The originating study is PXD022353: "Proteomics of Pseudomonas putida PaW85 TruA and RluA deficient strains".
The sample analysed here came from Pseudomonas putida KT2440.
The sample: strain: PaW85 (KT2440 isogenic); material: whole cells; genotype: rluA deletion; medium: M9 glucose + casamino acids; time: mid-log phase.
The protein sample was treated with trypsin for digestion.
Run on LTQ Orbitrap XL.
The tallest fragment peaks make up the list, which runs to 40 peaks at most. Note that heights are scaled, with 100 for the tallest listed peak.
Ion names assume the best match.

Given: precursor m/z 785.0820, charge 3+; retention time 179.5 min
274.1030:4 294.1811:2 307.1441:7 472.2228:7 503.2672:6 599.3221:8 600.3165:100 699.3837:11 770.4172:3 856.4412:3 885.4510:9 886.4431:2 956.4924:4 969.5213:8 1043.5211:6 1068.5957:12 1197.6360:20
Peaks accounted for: 307.1441 y2 +C[Carbamidomethyl]K; 503.2672 y4 +PV; 600.3165 y5 +P; 699.3837 y6 +V; 770.4172 y7 +A; 885.4510 y8 +D; 956.4924 y9 +A; 1043.5211 y10 +S; 856.4412 b8; 969.5213 b9 +L; 1068.5957 b10 +V; 1197.6360 b11 +E; 599.3221 b11^2; 274.1030 internal SAD; 294.1811 internal VPP
Interpretation: IADEAKLDLVEISADAVPPVC[Carbamidomethyl]K
Confidence: firm
Next best: none found
Theoretical neutral mass: 2352.2247 Da; Cleavages seen: 12 of 21; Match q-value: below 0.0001; Observed mass: 2352.224 Da; Stretches of unproven order: I1-D8, P19-V20, C21-K22